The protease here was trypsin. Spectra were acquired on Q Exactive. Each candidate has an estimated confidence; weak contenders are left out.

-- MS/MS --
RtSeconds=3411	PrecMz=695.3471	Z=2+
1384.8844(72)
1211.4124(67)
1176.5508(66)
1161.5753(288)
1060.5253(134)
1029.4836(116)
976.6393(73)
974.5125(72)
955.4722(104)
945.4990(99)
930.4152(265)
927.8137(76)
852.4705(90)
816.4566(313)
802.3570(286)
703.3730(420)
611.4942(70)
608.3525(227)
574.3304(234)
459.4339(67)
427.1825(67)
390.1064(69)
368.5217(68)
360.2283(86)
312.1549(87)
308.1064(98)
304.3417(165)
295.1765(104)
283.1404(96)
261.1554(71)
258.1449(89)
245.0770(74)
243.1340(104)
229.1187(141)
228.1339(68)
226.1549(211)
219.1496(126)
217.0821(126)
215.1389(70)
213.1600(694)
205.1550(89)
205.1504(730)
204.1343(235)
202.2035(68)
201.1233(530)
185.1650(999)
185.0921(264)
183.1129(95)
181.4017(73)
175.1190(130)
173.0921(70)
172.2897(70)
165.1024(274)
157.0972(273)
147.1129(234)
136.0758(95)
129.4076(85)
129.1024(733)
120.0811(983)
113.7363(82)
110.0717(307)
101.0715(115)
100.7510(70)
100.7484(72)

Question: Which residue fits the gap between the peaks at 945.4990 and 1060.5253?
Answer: Gap: 115.0263 | Match: aspartate (D) | Residue mass: 115.0269

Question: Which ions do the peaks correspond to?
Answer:
| m/z | ion |
|---|---|
| 175.12 | y1 |
| 574.33 | y5 |
| 703.37 | y6 |
| 816.46 | y7 |
| 945.50 | y8 |
| 1060.53 | y9 |
| 1161.58 | y10 |
| 229.12 | b2 |
| 312.15 | b3-H2O |
| 427.18 | b4-H2O |
| 201.12 | a2 |
| 101.07 | Q immonium |

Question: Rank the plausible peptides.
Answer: EVTDELEAQVTR 99%

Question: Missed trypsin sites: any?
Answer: Missed sites: 0.

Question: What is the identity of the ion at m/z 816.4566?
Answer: That's y7 at m/z 816.4566, in other words the last 7 residues (LEAQVTR), charge 1+.

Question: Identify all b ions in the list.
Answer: b2.